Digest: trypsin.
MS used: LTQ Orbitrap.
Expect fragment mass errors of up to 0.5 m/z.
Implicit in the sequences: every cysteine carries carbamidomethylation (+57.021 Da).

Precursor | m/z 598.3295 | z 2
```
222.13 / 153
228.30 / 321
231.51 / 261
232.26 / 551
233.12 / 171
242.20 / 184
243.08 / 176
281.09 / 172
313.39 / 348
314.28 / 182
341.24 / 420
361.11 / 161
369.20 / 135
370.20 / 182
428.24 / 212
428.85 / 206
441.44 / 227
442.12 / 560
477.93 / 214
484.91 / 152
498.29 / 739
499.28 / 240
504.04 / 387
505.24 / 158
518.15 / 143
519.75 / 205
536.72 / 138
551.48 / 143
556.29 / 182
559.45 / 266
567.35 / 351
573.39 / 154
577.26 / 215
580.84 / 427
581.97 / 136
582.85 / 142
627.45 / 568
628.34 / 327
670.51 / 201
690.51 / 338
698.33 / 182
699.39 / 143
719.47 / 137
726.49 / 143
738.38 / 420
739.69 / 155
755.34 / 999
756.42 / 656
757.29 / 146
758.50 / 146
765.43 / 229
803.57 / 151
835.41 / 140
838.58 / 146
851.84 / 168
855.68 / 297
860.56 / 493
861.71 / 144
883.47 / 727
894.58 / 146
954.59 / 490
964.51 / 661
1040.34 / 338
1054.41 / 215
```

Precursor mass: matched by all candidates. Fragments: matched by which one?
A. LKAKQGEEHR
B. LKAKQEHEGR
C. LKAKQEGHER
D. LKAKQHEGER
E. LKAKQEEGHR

B = LKAKQEHEGR. b and y ions matched in the spectrum: 10 for A, 16 for B, 12 for C, 12 for D and 13 for E.

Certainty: confident
Identified fragments:
| m/z | ion |
|---|---|
| 232.26 | y2 |
| 242.20 | b2 |
| 313.39 | b3 |
| 361.11 | y3 |
| 441.44 | b4 |
| 477.93 | y8++ |
| 498.29 | y4 |
| 499.28 | y4 iso1 |
| 551.48 | b5-H2O |
| 627.45 | y5 |
| 698.33 | b6 |
| 755.34 | y6 |
| 835.41 | b7 |
| 883.47 | y7 |
| 954.59 | y8 |
| 964.51 | b8 |